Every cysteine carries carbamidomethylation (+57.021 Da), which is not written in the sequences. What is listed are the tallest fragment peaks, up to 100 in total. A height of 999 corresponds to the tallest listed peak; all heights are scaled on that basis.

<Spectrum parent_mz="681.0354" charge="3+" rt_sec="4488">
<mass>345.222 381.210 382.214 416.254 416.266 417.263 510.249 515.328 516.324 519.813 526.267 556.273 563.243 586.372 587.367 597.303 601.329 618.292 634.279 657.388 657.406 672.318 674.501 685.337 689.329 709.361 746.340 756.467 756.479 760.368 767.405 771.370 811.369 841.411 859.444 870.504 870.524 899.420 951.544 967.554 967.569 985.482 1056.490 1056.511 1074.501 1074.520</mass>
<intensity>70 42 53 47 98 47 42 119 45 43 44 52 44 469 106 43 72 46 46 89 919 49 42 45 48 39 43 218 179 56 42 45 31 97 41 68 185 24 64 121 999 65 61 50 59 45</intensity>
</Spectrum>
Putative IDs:
#1 GVFANEAGLGSAPNVAAVAAVR [0.99]
Calculated monoisotopic mass: 2040.0752 Da
Bond coverage: 13 of 21
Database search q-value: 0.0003
Residues the ladder does not order: G1-E6, G10-S11, A20-R22
What each peak is: y(3) 345.222, y(4) 416.266, y(5) 515.328, y(11)(2+) 519.813, y(6) 586.372, b(6) 618.292, y(7) 657.406, b(7) 689.329, b(8) 746.340, y(8) 756.467, b(9)-18 841.411, b(9) 859.444, y(9) 870.524, b(10)-17 899.420, y(10) 967.569, b(11)-18 985.482, b(12)-18 1056.511, b(12) 1074.520

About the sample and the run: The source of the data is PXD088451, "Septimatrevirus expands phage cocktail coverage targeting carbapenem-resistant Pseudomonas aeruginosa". enzyme=trypsin. Instrument | timsTOF HT.